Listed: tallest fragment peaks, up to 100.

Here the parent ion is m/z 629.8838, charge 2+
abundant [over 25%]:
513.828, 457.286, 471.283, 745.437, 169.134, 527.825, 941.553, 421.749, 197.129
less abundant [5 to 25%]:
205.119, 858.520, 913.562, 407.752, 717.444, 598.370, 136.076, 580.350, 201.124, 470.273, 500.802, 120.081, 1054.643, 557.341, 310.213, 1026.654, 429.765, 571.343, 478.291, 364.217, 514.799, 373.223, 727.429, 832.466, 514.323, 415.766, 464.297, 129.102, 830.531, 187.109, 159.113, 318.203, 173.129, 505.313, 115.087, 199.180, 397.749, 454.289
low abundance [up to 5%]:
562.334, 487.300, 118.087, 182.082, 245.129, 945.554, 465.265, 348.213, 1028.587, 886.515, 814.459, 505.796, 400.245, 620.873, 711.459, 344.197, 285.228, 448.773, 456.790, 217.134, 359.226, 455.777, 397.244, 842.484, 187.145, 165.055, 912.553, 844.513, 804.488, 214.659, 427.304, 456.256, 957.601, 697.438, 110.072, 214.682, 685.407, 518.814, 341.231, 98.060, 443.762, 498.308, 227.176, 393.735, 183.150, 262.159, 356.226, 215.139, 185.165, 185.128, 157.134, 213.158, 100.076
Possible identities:
* RLAEKFPVISV, 99%
Chemical formula: C59H99N15O15; Calculated mass: 1257.7445 Da; Bond coverage: 8 of 10; Protein's organism: Homo sapiens; Residues whose order the peaks leave open: R1-A3
Peaks accounted for: y1-H2O = 100.076; y1 = 118.087; F immonium = 120.081; y2-H2O = 187.109; y2 = 205.119; internal-PVI = 310.213; y3 = 318.203; b3 = 341.231; internal-FPV = 344.197; b6-H2O 2+ = 364.217; b6 2+ = 373.223; internal-PVIS = 397.244; b7 2+ = 421.749; b4 = 470.273; b8 2+ = 471.283; y5 = 514.323; b9-H2O 2+ = 518.814; b9 2+ = 527.825; b10-H2O 2+ = 562.334; b10 2+ = 571.343; b5 = 598.370; prec-H2O 2+ = 620.873; a6 = 717.444; b6-H2O = 727.429; b6 = 745.437; b7 = 842.484; a8 = 913.562; b8 = 941.553; a9 = 1026.654; b9 = 1054.643

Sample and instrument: organism=Homo sapiens. Experimental condition: extract: MHC class I immunoprecipitated peptides. Digestion enzyme: none used. MS/MS acquired on orbitrap.